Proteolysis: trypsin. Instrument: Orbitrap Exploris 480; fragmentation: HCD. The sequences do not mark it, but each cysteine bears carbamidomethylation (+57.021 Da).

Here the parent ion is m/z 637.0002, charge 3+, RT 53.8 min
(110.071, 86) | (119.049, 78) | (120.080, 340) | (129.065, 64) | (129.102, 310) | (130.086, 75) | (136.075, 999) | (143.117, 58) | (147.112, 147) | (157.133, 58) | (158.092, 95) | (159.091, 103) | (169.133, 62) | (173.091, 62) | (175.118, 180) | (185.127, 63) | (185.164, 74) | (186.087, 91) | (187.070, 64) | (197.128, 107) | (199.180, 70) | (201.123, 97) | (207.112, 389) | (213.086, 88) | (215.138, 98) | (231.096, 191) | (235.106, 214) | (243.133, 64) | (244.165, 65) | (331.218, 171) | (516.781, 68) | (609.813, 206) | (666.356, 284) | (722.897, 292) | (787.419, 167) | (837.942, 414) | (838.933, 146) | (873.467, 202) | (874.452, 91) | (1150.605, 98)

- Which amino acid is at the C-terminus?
  Arginine (R)

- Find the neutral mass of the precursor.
  Subtract 1.00728 from the m/z and multiply the result by 3: 1907.979 Da.

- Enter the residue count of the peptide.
  A total of 16 residues.

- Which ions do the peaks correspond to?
  y_1 +R (175.118) | y_2 +R (331.218) | y_8++ (516.781) | y_10++ +GE (609.813) | y_11++ +I (666.356) | y_12++ +I (722.897) | y_13++ +E (787.419) | y_14++ +T (837.942) | y_15++ +A (873.467) | b_2 +YA (235.106) | y_1-NH3 (158.092) | a_2 (207.112) | internal-AT (173.091) | internal-GE (187.070) | internal-TE-H2O (213.086) | internal-EI-CO (215.138) | internal-TE (231.096) | internal-EI (243.133) | Imm-Y (136.075)

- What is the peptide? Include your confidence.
  YATEIIGETMQLLDRR
P(correct): 0.99